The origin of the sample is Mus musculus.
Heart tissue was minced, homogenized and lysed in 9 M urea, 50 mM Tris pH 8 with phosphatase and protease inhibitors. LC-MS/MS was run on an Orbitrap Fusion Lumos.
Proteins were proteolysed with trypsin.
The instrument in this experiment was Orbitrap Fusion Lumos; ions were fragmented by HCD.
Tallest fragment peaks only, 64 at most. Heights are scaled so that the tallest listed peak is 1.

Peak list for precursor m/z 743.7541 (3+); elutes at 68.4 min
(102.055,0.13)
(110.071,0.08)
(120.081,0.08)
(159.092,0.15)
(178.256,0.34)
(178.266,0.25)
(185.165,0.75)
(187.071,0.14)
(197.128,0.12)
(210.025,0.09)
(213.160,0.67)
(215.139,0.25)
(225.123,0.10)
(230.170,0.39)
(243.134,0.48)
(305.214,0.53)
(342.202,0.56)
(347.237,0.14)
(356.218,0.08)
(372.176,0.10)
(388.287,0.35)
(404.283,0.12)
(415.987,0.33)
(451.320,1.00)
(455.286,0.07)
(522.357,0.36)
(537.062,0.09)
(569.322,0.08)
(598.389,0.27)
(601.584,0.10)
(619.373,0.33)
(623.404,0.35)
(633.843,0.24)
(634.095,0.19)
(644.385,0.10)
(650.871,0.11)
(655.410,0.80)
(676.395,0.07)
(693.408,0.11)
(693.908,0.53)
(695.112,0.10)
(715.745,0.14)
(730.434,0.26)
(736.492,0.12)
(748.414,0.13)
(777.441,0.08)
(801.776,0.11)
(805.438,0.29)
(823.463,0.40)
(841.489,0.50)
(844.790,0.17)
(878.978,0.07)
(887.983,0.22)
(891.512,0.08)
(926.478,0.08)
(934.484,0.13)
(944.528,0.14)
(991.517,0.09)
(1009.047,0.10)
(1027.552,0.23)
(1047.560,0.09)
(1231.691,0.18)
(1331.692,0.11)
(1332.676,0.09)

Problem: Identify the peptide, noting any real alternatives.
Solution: VLELEGEK[TMTpro]GEWGFK[TMTpro]
Confidence: firm

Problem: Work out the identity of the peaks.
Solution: y1 451.320 | y2 598.389 | y3 655.410 | y4 841.489 | y6 1027.552 | y7(2+) 730.434 | y9(2+) 823.463 | y10(2+) 887.983 | y11(2+) 944.528 | y12(2+) 1009.047 | b2 213.160 | b3 342.202 | b4 455.286 | y10-18(2+) 878.978 | a2 185.165 | internal EG 187.071 | internal LE-28 215.139 | internal LE-18 225.123 | internal LE 243.134 | internal LEL 356.218 | internal ELE 372.176 | internal GEK[TMTpro] 619.373 | internal GEK[TMTpro]G 676.395 | internal EGEK[TMTpro] 748.414 | Imm-E 102.055 | Imm-F 120.081 | Imm-W 159.092 | whole tag 305.214

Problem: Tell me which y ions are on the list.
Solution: y1, y2, y3, y4, y6, y7, y9, y10, y11 and y12.